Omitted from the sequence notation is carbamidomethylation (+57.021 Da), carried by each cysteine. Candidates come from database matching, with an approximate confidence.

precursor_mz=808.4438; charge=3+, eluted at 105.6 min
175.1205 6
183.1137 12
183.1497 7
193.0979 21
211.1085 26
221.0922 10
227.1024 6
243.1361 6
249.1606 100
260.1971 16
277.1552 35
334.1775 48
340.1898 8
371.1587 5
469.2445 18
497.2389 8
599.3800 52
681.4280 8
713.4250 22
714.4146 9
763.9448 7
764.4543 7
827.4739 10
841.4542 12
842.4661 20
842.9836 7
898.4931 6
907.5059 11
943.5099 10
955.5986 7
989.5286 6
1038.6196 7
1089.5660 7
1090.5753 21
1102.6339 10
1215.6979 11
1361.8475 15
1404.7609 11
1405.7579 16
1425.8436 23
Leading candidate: YIGYIEGTTPILM[+15.9949]IKDPEIIK
Estimated confidence: confident, 99%
Runners-up: n/a
Molecular formula: C113H183N23O33S
Monoisotopic mass: 2422.3069 Da
Matched intensity: 73%
Cleavages seen: 13 of 20
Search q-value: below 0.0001
Taxon: Bombyx mori
Marked peaks: a2 = 249.1606; y5 = 599.3800; b3 = 334.1775; b2 = 277.1552; y12 = 1425.8436; y12++ = 713.4250; GY-CO internal = 193.0979; a4 = 469.2445; y2 = 260.1971; y12-CH4SO = 1361.8475; y16++ = 907.5059; y10 = 1215.6979; GY internal = 221.0922; y9 = 1102.6339; y6 = 714.4146; b4 = 497.2389; PEI internal = 340.1898; y12-CH4SO++ = 681.4280; y15++ = 842.9836; y13++ = 763.9448; y8 = 955.5986; y9-CH4SO = 1038.6196; PE internal = 227.1024; IE internal = 243.1361; y16-H2O++ = 898.4931

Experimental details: Sample source (organism): Bombyx mori. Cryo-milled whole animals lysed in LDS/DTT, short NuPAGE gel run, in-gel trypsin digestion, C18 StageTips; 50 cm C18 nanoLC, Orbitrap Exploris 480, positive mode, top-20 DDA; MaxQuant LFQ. Recorded for this sample: material: whole animal; time: pupa, day 3 post-pupation; stage: pupa. The proteins had been digested by trypsin. Recorded with HCD fragmentation (instrument: Orbitrap Exploris 480).